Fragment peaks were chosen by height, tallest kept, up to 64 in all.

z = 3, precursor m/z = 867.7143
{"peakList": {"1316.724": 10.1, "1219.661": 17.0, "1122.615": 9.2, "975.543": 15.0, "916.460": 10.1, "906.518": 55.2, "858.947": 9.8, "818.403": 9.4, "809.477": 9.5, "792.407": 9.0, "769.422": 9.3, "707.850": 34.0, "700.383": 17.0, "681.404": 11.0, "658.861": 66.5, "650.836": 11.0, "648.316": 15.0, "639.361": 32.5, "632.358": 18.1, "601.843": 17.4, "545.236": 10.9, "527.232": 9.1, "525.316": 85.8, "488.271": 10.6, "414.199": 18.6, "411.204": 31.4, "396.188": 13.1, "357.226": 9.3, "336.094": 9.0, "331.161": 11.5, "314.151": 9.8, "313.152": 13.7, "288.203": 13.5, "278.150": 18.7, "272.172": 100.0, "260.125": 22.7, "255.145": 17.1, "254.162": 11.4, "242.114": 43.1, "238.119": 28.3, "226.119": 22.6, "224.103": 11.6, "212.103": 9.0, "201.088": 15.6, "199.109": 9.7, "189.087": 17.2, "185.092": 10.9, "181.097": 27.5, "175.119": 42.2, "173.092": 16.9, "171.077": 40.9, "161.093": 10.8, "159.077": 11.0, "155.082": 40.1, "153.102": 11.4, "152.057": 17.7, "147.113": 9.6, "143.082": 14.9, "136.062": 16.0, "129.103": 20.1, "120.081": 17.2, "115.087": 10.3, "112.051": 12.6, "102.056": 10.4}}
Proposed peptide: not identified
Neutral mass: 2600.121 Da

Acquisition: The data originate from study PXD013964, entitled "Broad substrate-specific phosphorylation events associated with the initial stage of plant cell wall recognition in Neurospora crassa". The sample originates from Neurospora crassa. The data come from Q Exactive.